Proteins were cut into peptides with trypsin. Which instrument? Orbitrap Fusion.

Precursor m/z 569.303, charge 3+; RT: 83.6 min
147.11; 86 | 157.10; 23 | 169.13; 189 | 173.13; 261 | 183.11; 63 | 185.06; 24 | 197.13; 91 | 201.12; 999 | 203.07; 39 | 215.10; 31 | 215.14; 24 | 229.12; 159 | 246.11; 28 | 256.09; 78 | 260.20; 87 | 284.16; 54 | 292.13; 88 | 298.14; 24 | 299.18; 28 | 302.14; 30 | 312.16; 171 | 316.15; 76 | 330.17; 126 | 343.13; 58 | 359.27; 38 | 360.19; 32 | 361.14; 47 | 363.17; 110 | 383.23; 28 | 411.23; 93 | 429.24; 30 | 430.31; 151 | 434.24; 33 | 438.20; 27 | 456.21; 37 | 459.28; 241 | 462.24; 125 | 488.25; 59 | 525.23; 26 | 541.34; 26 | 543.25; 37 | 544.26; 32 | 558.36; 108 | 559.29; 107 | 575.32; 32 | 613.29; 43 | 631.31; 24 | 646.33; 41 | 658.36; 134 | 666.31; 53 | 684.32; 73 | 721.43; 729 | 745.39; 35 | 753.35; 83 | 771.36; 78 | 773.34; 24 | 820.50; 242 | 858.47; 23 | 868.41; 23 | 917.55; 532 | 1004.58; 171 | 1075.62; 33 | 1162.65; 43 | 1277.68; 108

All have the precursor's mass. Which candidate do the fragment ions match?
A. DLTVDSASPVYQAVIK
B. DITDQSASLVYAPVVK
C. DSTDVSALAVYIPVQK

The peptide is DLTVDSASPVYQAVIK (A).

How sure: 99%
Fragment assignments:
147.11  y1
260.20  y2
359.27  y3
430.31  y4
558.36  y5
721.43  y6
820.50  y7
917.55  y8
459.28  y8++
1004.58  y9
1075.62  y10
1162.65  y11
1277.68  y12
229.12  b2
330.17  b3
429.24  b4
544.26  b5
541.34  y5-NH3
312.16  b3-H2O
411.23  b4-H2O
613.29  b6-H2O
684.32  b7-H2O
771.36  b8-H2O
868.41  b9-H2O
201.12  a2
169.13  int(PV-CO)
185.06  int(DS-H2O)
197.13  int(PV)
203.07  int(DS)
215.10  int(VD)
215.14  int(LT)
246.11  int(SAS)
284.16  int(SPV)
292.13  int(YQ)
298.14  int(TVD-H2O)
299.18  int(QAV)
302.14  int(VDS)
316.15  int(TVD)
360.19  int(PVY)
361.14  int(DSAS)
363.17  int(YQA)
462.24  int(VYQA)
488.25  int(PVYQ)
559.29  int(PVYQA)
658.36  int(PVYQAV)